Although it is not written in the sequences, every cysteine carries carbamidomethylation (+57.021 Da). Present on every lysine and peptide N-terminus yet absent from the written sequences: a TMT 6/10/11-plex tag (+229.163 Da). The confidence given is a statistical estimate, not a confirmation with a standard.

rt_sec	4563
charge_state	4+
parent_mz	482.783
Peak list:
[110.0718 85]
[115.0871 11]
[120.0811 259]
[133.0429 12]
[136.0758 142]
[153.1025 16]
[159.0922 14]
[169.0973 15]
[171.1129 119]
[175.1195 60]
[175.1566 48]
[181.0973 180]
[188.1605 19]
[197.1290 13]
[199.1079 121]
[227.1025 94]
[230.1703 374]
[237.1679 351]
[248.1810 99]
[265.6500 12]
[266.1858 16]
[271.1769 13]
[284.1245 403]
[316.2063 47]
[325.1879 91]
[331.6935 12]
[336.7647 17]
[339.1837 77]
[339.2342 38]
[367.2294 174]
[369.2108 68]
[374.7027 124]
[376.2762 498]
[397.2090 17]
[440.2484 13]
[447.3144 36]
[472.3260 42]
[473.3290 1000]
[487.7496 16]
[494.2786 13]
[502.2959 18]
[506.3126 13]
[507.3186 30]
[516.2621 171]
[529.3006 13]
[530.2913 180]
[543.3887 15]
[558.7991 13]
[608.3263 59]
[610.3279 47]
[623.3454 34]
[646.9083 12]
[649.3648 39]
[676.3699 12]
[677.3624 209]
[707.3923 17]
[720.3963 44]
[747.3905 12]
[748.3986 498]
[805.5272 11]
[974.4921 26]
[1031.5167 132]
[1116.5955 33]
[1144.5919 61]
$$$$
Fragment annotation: 376.28 = y1+; 473.33 = y2+; 237.17 = y2++; 367.23 = b1+; 530.29 = b2+; 265.65 = b2++; 677.36 = b3+; 339.18 = b3++; 748.40 = b4+; 374.70 = b4++; 974.49 = b6+; 487.75 = b6++; 1031.52 = b7+; 516.26 = b7++; 1144.59 = b8+; 339.23 = a1+; 502.30 = a2+; 649.36 = a3+; 169.10 = internal AP; 171.11 = internal GL; 181.10 = internal PT-H2O; 199.11 = internal PT; 227.10 = internal PE; 284.12 = internal PEG; 369.21 = internal GLPT; 397.21 = internal PEGL; 110.07 = imm H; 120.08 = imm F; 136.08 = imm Y; 230.17 = cleaved tag
Call: HYFAPEGLPTIPK, secure, 99%
Molecular formula: C87[13C]8H144N18[15N]2O22; Calculated monoisotopic mass: 1927.0973 Da; Explained intensity: 85%; From protein: Inter-alpha-trypsin inhibitor heavy chain 4 (ITIH4, A0ABI7XZM6); Protein positions: 315-327; Specificity: one end was not made by the enzyme; Order not fixed by the main ion series: P5-E6, P9-I11

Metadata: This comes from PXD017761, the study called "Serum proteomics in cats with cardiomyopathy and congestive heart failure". The sample under study is from Felis catus. The study looks for serum protein biomarkers of feline primary cardiomyopathy with congestive heart failure. Serum from cats with cardiomyopathy and congestive heart failure, cats with asymptomatic cardiomyopathy and healthy cats was compared by TMT-based quantitative proteomics. Each run is a TMT sixplex pool of five samples plus a pooled internal standard. Proteolytic enzyme: trypsin. The mass spectrometer was Q Exactive.